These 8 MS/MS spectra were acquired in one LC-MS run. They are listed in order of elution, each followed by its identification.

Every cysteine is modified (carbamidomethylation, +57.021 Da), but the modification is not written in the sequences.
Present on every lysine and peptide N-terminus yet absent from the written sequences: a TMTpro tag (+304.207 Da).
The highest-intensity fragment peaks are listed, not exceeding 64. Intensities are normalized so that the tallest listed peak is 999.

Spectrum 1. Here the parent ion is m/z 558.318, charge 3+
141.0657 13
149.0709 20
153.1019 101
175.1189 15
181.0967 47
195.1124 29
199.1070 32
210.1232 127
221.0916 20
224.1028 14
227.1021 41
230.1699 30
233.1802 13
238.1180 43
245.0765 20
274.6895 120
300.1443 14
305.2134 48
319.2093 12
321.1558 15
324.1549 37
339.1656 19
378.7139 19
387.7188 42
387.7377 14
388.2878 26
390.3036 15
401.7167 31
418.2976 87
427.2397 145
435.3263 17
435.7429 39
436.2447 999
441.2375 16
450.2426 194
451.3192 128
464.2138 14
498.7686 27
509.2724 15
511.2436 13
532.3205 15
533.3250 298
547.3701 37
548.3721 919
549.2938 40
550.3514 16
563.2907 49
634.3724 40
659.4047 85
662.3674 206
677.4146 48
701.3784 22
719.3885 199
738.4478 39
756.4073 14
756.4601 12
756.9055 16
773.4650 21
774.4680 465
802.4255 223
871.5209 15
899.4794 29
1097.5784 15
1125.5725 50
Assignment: LDEGT(-h2o)PPEPK [probable, 90%]
Protein match: Talin-2 (TLN2, Q9Y4G6)
Residues the ladder does not order: none
Peak labels:
141.0657 13 GT(-h2o) internal
149.0709 20 none
153.1019 101 T(-h2o)P-28 internal
175.1189 15 none
181.0967 47 T(-h2o)P internal
195.1124 29 PP internal
199.1070 32 PE-28 internal
210.1232 127 none
221.0916 20 none
224.1028 14 none
227.1021 41 PE internal
230.1699 30 none
233.1802 13 none
238.1180 43 GT(-h2o)P internal
245.0765 20 DE internal
274.6895 120 y2^2+
300.1443 14 none
305.2134 48 cleaved tag
319.2093 12 none
321.1558 15 none
324.1549 37 PPE internal
339.1656 19 none
378.7139 19 none
387.7188 42 none
387.7377 14 y4^2+
388.2878 26 none
390.3036 15 a1
401.7167 31 none
418.2976 87 b1
427.2397 145 none
435.3263 17 none
435.7429 39 none
436.2447 999 none
441.2375 16 none
450.2426 194 none
451.3192 128 y1
464.2138 14 none
498.7686 27 none
509.2724 15 none
511.2436 13 none
532.3205 15 none
533.3250 298 b2
547.3701 37 none
548.3721 919 y2
549.2938 40 none
550.3514 16 none
563.2907 49 none
634.3724 40 a3
659.4047 85 y3-18
662.3674 206 b3
677.4146 48 y3
701.3784 22 b4-18
719.3885 199 b4
738.4478 39 none
756.4073 14 none
756.4601 12 y4-18
756.9055 16 none
773.4650 21 none
774.4680 465 y4
802.4255 223 b5
871.5209 15 y5
899.4794 29 b6
1097.5784 15 a8
1125.5725 50 b8

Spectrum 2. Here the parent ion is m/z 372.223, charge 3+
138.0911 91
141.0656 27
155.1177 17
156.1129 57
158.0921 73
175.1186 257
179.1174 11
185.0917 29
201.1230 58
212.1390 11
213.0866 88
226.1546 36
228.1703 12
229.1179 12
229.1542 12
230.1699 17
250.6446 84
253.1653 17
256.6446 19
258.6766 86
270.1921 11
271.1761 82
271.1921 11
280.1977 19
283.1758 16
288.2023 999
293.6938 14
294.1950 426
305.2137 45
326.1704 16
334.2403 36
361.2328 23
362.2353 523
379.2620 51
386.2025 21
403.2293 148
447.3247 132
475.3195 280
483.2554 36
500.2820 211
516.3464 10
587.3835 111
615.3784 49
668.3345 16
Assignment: GLS(-h2o)APDLR [probable, 90%]
Protein match: Junctional cadherin 5-associated protein (JCAD, Q9P266)
Residues the ladder does not order: S3-A4
Peak labels:
138.0911 91 none
141.0656 27 S(-h2o)A internal
155.1177 17 none
156.1129 57 none
158.0921 73 y1-17
175.1186 257 y1
179.1174 11 none
185.0917 29 PD-28 internal
201.1230 58 DL-28 internal
212.1390 11 none
213.0866 88 PD internal
226.1546 36 none
228.1703 12 none
229.1179 12 DL internal
229.1542 12 none
230.1699 17 none
250.6446 84 y4^2+
253.1653 17 none
256.6446 19 none
258.6766 86 none
270.1921 11 y2-18
271.1761 82 y2-17
271.1921 11 none
280.1977 19 none
283.1758 16 none
288.2023 999 y2
293.6938 14 none
294.1950 426 none
305.2137 45 cleaved tag
326.1704 16 PDL internal
334.2403 36 a1
361.2328 23 none
362.2353 523 b1
379.2620 51 none
386.2025 21 y3-17
403.2293 148 y3
447.3247 132 a2
475.3195 280 b2
483.2554 36 y4-17
500.2820 211 y4
516.3464 10 a3
587.3835 111 a4
615.3784 49 b4
668.3345 16 none

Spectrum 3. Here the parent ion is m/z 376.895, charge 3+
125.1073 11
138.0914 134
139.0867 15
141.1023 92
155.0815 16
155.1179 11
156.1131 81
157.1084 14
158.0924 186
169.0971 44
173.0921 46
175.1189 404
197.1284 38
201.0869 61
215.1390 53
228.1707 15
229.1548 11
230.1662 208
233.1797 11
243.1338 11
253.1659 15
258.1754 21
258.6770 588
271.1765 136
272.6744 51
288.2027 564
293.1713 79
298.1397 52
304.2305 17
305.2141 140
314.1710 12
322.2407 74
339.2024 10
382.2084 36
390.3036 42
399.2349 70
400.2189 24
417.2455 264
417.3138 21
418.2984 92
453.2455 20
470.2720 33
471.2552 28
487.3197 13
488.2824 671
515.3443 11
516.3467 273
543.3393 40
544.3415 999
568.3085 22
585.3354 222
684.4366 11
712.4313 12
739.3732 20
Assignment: LS(-h2o)GPAELR [probable, 85%]; else another sequence or form [unlikely, 15%]
Residues the ladder does not order: none
Peak labels:
125.1073 11 none
138.0914 134 none
139.0867 15 none
141.1023 92 PA-28 internal
155.0815 16 GP internal
155.1179 11 none
156.1131 81 none
157.1084 14 y1-18
158.0924 186 y1-17
169.0971 44 PA internal
173.0921 46 AE-28 internal
175.1189 404 y1
197.1284 38 none
201.0869 61 AE internal
215.1390 53 EL-28 internal
228.1707 15 none
229.1548 11 none
230.1662 208 none
233.1797 11 none
243.1338 11 EL internal
253.1659 15 none
258.1754 21 none
258.6770 588 none
271.1765 136 y2-17
272.6744 51 none
288.2027 564 y2
293.1713 79 y5^2+
298.1397 52 PAE internal
304.2305 17 none
305.2141 140 cleaved tag
314.1710 12 AEL internal
322.2407 74 none
339.2024 10 none
382.2084 36 none
390.3036 42 a1
399.2349 70 y3-18
400.2189 24 y3-17
417.2455 264 y3
417.3138 21 none
418.2984 92 b1
453.2455 20 none
470.2720 33 y4-18
471.2552 28 y4-17
487.3197 13 b2
488.2824 671 y4
515.3443 11 none
516.3467 273 a3
543.3393 40 none
544.3415 999 b3
568.3085 22 y5-17
585.3354 222 y5
684.4366 11 a5
712.4313 12 b5
739.3732 20 none

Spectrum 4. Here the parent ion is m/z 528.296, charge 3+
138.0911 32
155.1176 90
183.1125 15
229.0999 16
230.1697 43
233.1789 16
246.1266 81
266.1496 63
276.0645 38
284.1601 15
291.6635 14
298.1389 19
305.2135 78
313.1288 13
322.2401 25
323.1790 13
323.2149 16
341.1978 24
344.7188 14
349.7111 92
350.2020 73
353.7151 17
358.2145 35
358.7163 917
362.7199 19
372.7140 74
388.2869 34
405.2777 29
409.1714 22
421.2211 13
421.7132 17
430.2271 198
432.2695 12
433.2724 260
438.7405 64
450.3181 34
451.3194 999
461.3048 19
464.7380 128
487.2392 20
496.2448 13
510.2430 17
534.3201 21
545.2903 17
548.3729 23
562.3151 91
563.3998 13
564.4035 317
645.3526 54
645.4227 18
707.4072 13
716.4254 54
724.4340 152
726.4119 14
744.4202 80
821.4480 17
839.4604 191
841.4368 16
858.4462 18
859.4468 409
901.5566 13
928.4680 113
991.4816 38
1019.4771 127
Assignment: QET(-h2o)VDCLK [probable, 90%]
Residues the ladder does not order: none
Peak labels:
138.0911 32 none
155.1176 90 T(-h2o)V-28 internal
183.1125 15 T(-h2o)V internal
229.0999 16 none
230.1697 43 none
233.1789 16 none
246.1266 81 none
266.1496 63 none
276.0645 38 DC internal
284.1601 15 none
291.6635 14 none
298.1389 19 T(-h2o)VD internal
305.2135 78 cleaved tag
313.1288 13 none
322.2401 25 none
323.1790 13 none
323.2149 16 none
341.1978 24 none
344.7188 14 none
349.7111 92 none
350.2020 73 none
353.7151 17 none
358.2145 35 none
358.7163 917 none
362.7199 19 y3^2+
372.7140 74 none
388.2869 34 none
405.2777 29 a1
409.1714 22 none
421.2211 13 none
421.7132 17 none
430.2271 198 none
432.2695 12 none
433.2724 260 b1
438.7405 64 none
450.3181 34 none
451.3194 999 y1
461.3048 19 none
464.7380 128 none
487.2392 20 none
496.2448 13 none
510.2430 17 none
534.3201 21 a2
545.2903 17 b2-17
548.3729 23 none
562.3151 91 b2
563.3998 13 none
564.4035 317 y2
645.3526 54 b3
645.4227 18 none
707.4072 13 y3-17
716.4254 54 a4
724.4340 152 y3
726.4119 14 b4-18
744.4202 80 b4
821.4480 17 y4-18
839.4604 191 y4
841.4368 16 b5-18
858.4462 18 none
859.4468 409 b5
901.5566 13 none
928.4680 113 none
991.4816 38 a6
1019.4771 127 b6

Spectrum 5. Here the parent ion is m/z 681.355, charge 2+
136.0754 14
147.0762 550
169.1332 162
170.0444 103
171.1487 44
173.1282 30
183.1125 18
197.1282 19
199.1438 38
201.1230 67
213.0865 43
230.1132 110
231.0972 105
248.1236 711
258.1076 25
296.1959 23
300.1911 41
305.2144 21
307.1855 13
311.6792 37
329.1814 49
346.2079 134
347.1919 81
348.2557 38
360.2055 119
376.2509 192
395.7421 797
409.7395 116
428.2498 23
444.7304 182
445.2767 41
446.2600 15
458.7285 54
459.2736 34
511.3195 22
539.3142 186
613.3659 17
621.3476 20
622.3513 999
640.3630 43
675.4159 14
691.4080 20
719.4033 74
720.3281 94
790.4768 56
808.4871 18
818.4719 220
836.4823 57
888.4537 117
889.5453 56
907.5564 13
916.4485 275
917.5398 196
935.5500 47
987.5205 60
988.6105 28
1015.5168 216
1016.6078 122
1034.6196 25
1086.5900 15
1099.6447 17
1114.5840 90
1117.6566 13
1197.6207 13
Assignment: AYT(ph)PVVVTQ [confident, 99%]
Protein match: Cyclin-dependent kinase 11A (CDK11A, Q9UQ88)
Cleavage: one end was not made by the enzyme
Residues the ladder does not order: P4-V5
Peak labels:
136.0754 14 Y immonium
147.0762 550 y1
169.1332 162 PV-28 internal
170.0444 103 none
171.1487 44 VV-28 internal
173.1282 30 VT-28 internal
183.1125 18 VT-18 internal
197.1282 19 PV internal
199.1438 38 VV internal
201.1230 67 VT internal
213.0865 43 none
230.1132 110 y2-18
231.0972 105 y2-17
248.1236 711 y2
258.1076 25 none
296.1959 23 PVV internal
300.1911 41 VVT internal
305.2144 21 cleaved tag
307.1855 13 none
311.6792 37 none
329.1814 49 y3-18
346.2079 134 none
347.1919 81 y3
348.2557 38 a1
360.2055 119 none
376.2509 192 b1
395.7421 797 none
409.7395 116 none
428.2498 23 y4-18
444.7304 182 none
445.2767 41 none
446.2600 15 y4
458.7285 54 none
459.2736 34 none
511.3195 22 a2
539.3142 186 b2
613.3659 17 none
621.3476 20 none
622.3513 999 b3-98
640.3630 43 none
675.4159 14 none
691.4080 20 none
719.4033 74 b4-98
720.3281 94 b3
790.4768 56 none
808.4871 18 none
818.4719 220 b5-98
836.4823 57 none
888.4537 117 a5
889.5453 56 none
907.5564 13 none
916.4485 275 b5
917.5398 196 b6-98
935.5500 47 none
987.5205 60 a6
988.6105 28 none
1015.5168 216 b6
1016.6078 122 b7-98
1034.6196 25 none
1086.5900 15 a7
1099.6447 17 none
1114.5840 90 b7
1117.6566 13 b8-98
1197.6207 13 b8-18

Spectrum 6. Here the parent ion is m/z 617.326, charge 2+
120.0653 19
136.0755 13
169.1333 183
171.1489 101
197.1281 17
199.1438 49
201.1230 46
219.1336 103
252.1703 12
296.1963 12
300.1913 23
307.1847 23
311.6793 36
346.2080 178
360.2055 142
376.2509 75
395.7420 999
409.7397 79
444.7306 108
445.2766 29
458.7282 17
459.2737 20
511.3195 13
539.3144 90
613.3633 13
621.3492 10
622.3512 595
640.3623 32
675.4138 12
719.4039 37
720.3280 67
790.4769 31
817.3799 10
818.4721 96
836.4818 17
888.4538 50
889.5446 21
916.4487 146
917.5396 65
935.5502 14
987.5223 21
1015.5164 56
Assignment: AYT(ph)PVVVT [confident, 99%]
Cleavage: one end was not made by the enzyme
Residues the ladder does not order: none
Peak labels:
120.0653 19 y1
136.0755 13 Y immonium
169.1333 183 none
171.1489 101 none
197.1281 17 none
199.1438 49 none
201.1230 46 y2-18
219.1336 103 y2
252.1703 12 none
296.1963 12 PVV internal
300.1913 23 y3-18
307.1847 23 none
311.6793 36 none
346.2080 178 none
360.2055 142 none
376.2509 75 b1
395.7420 999 none
409.7397 79 none
444.7306 108 none
445.2766 29 none
458.7282 17 none
459.2737 20 none
511.3195 13 a2
539.3144 90 b2
613.3633 13 none
621.3492 10 none
622.3512 595 b3-98
640.3623 32 none
675.4138 12 none
719.4039 37 b4-98
720.3280 67 b3
790.4769 31 none
817.3799 10 b4
818.4721 96 b5-98
836.4818 17 none
888.4538 50 a5
889.5446 21 none
916.4487 146 b5
917.5396 65 b6-98
935.5502 14 none
987.5223 21 a6
1015.5164 56 b6

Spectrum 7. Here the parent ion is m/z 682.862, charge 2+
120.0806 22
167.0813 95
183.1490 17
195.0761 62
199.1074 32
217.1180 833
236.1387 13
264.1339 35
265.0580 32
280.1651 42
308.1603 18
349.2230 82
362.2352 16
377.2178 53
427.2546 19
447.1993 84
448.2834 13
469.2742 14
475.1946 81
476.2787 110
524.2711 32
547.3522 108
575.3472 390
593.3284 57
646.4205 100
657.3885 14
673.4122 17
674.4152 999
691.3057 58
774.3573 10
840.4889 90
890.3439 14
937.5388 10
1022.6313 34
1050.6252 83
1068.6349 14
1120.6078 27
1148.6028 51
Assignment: GNVVPS(ph)PLPT [confident, 99%]
Protein match: Calcium-regulated heat-stable protein 1 (CARHSP1, Q9Y2V2)
Cleavage: one end was not made by the enzyme
Residues the ladder does not order: P5-S6, P7-L8, P9-T10
Peak labels:
120.0806 22 none
167.0813 95 none
183.1490 17 none
195.0761 62 none
199.1074 32 y2-18
217.1180 833 y2
236.1387 13 none
264.1339 35 none
265.0580 32 PS(ph) internal
280.1651 42 none
308.1603 18 none
349.2230 82 none
362.2352 16 b1
377.2178 53 none
427.2546 19 y4
447.1993 84 none
448.2834 13 a2
469.2742 14 none
475.1946 81 PS(ph)PL internal
476.2787 110 b2
524.2711 32 none
547.3522 108 a3
575.3472 390 b3
593.3284 57 y6-98
646.4205 100 a4
657.3885 14 b4-17
673.4122 17 none
674.4152 999 b4
691.3057 58 y6
774.3573 10 none
840.4889 90 b6-98
890.3439 14 none
937.5388 10 b7-98
1022.6313 34 none
1050.6252 83 b8-98
1068.6349 14 none
1120.6078 27 a8
1148.6028 51 b8

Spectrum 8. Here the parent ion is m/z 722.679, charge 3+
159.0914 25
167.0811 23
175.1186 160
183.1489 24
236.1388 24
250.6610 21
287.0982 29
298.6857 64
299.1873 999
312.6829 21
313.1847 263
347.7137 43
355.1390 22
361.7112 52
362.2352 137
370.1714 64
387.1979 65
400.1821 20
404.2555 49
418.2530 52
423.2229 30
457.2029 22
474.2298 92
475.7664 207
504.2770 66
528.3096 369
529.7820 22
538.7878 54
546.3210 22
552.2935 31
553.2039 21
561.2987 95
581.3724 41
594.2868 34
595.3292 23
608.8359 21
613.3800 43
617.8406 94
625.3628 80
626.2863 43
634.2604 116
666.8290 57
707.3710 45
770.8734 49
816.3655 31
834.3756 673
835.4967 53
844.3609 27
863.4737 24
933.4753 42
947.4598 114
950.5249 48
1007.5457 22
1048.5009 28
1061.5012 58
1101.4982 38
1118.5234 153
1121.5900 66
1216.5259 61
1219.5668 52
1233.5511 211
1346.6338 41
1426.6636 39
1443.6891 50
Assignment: GPS(ph)PPLN(deam)GNILSCSPDR [probable, 90%]
Protein match: Microtubule-associated protein 1A (MAP1A, P78559)
Residues the ladder does not order: P2-S3, L11-S12, P15-D16
Peak labels:
159.0914 25 none
167.0811 23 none
175.1186 160 y1
183.1489 24 none
236.1388 24 none
250.6610 21 none
287.0982 29 N(deam)GN internal
298.6857 64 none
299.1873 999 none
312.6829 21 none
313.1847 263 none
347.7137 43 none
355.1390 22 none
361.7112 52 none
362.2352 137 b1
370.1714 64 y3-17
387.1979 65 y3
400.1821 20 LN(deam)GN internal
404.2555 49 none
418.2530 52 none
423.2229 30 PPLN(deam) internal
457.2029 22 y4-17
474.2298 92 y4
475.7664 207 none
504.2770 66 none
528.3096 369 b3-98
529.7820 22 none
538.7878 54 none
546.3210 22 none
552.2935 31 none
553.2039 21 none
561.2987 95 none
581.3724 41 none
594.2868 34 PPLN(deam)GN internal
595.3292 23 none
608.8359 21 none
613.3800 43 none
617.8406 94 none
625.3628 80 b4-98
626.2863 43 b3
634.2604 116 y5
666.8290 57 none
707.3710 45 none
770.8734 49 y14^2+
816.3655 31 y7-18
834.3756 673 y7
835.4967 53 b6-98
844.3609 27 none
863.4737 24 none
933.4753 42 b6
947.4598 114 y8
950.5249 48 b7-98
1007.5457 22 b8-98
1048.5009 28 b7
1061.5012 58 y9
1101.4982 38 y10-17
1118.5234 153 y10
1121.5900 66 b9-98
1216.5259 61 y11-17
1219.5668 52 b9
1233.5511 211 y11
1346.6338 41 y12
1426.6636 39 y13-17
1443.6891 50 y13

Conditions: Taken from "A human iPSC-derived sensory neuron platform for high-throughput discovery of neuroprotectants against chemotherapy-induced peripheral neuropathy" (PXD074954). The material is from Homo sapiens. The sample: run type: fraction series; extract: Fe-NTA phosphopeptide enrichment; fraction: 23. Protein digestion was performed with trypsin. Instrument used: Orbitrap Ascend. Fragmentation used: HCD.